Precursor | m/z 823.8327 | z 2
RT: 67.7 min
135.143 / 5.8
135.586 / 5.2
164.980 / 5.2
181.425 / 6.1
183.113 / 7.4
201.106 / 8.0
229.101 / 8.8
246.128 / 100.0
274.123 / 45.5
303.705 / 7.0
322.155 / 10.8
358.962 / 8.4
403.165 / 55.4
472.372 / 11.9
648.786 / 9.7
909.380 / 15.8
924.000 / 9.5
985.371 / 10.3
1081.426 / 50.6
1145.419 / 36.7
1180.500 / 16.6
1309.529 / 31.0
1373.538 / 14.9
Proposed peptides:
- C(cam)IEVC(cam)C(cam)GSVMEM(ox)R (likely, 75%)
- C(cam)IEVC(cam)C(cam)GSVM(ox)EMR (long shot, 10%)
Positional isomers that this scan does not fully resolve.
Protein: Sodium/potassium-transporting ATPase subunit alpha-1 (Atp1a1, Q8VDN2)
Measured neutral mass: 1645.651 Da
Annotated peaks, assuming the first:
mz,ion
246.128,a2
274.123,b2
322.155,y2
403.165,b3
1081.426,y9-CH4SO
1145.419,y9
1309.529,y11-CH4SO
1373.538,y11

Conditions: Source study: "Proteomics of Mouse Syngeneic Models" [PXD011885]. This one is from Mus musculus. The proteins underwent trypsin digestion. The mass spectrometer used was Q Exactive, with HCD as the fragmentation method.